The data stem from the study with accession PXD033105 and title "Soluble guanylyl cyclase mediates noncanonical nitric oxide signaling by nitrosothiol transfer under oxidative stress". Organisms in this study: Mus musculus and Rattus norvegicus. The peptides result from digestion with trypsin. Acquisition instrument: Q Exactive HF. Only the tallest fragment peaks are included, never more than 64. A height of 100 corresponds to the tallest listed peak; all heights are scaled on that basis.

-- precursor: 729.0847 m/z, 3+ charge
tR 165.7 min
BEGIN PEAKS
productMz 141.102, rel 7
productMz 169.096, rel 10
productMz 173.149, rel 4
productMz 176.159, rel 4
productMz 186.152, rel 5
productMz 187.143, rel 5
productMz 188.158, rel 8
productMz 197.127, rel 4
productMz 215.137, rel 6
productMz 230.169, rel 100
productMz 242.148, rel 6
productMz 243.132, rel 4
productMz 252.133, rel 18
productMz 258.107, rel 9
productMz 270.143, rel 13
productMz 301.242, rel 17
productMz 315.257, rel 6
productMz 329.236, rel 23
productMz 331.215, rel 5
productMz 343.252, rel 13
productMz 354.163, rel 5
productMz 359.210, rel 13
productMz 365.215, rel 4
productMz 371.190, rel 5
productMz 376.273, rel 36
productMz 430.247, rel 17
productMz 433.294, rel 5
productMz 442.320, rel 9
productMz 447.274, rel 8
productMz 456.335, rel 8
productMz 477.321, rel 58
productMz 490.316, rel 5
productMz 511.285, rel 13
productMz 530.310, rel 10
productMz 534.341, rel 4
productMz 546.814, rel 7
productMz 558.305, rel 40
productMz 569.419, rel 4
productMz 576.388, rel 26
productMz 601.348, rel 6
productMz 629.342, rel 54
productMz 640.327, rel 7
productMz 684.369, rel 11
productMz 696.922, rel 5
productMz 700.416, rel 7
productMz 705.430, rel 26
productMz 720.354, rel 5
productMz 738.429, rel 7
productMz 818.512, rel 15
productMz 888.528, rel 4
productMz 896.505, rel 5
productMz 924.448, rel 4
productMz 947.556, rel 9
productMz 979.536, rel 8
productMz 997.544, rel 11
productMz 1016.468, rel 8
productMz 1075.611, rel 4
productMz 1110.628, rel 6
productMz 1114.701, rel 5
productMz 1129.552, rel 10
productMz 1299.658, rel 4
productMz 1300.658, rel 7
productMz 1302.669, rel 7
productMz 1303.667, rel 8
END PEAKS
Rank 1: [+229.1629]-EAQAVPATLQELEVTK[+229.1629] (confidence 0.99)
Molecular formula: C91[13C]8H167N21[15N]2O31; Precursor mass error: -3.9 ppm; Bonds covered: 13 of 15; Order not fixed by the main ion series: V5-A7
Fragment assignments: 376.273 (y1); 477.321 (y2); 576.388 (y3); 705.430 (y4); 818.512 (y5); 947.556 (y6); 1075.611 (y7); 359.210 (b1); 430.247 (b2); 558.305 (b3); 629.342 (b4); 896.505 (b7); 997.544 (b8); 1110.628 (b9); 979.536 (b8-18); 331.215 (a1); 530.310 (a3); 601.348 (a4); 141.102 (int. PA-28); 169.096 (int. PA); 187.143 (int. TL-28); 197.127 (int. VP); 215.137 (int. TL); 242.148 (int. LQ); 243.132 (int. EL); 252.133 (int. PAT-18); 258.107 (int. QE); 270.143 (int. PAT); 371.190 (int. LQE); 511.285 (int. PATLQ); 640.327 (int. PATLQE); 230.169 (whole tag)